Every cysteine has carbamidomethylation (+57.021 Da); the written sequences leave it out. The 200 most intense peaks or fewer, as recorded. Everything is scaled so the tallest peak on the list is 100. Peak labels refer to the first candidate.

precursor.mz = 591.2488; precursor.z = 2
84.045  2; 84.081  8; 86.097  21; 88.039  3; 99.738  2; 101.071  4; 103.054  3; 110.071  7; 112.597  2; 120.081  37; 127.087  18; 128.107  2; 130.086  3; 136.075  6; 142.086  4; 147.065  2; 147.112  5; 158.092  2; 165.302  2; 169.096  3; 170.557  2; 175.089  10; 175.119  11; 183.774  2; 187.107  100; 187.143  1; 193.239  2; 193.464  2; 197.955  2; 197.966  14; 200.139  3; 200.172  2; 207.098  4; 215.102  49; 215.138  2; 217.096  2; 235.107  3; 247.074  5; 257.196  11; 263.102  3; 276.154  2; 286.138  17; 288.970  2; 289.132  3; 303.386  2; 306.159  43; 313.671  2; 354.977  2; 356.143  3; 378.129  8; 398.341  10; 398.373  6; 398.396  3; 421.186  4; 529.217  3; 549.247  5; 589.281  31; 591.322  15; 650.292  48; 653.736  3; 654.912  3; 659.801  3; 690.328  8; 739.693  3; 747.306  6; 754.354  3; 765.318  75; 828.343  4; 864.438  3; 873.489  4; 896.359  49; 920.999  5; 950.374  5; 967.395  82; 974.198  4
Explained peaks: 175.119 (y1 +R); 306.159 (y2 +M); 421.186 (y3 +D); 549.247 (y4 +Q); 650.292 (y5 +T); 765.318 (y6 +D); 896.359 (y7 +M); 967.395 (y8 +A); 215.102 (b2 +DV); 286.138 (b3 +A); 158.092 (y1-NH3); 289.132 (y2-NH3); 747.306 (y6-H2O); 950.374 (y8-NH3); 88.039 (a1); 187.107 (a2); 247.074 (MD internal); 84.045 (imm. Q-NH3); 101.071 (imm. Q)
First choice: DVAMDTQDMR
Match confidence: 99%
Runners-up: -
Modifications: none | Calculated monoisotopic mass: 1180.4853 Da | Precursor error: -1.9 ppm | Cleavages seen: 8 of 9 | Neutral mass: 1180.483 Da | Order not shown by the fragments: D1-V2

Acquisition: The analysed material came from Schistosoma mansoni. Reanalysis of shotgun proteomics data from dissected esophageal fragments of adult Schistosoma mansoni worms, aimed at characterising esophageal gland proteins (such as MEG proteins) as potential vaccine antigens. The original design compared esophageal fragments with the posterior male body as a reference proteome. Dissected worm fragments were sonicated, denatured with RapiGest, reduced, alkylated and trypsin-digested; 700 ng of peptides per run were separated over a 90 min gradient on a Q Exactive HF in positive mode with Top16 DDA. Experimental condition: material: esophageal fragment of adult worm; time: adult, 45 days after mouse infection. The digest was prepared with trypsin. The mass spectrometer used for acquisition was Q Exactive HF.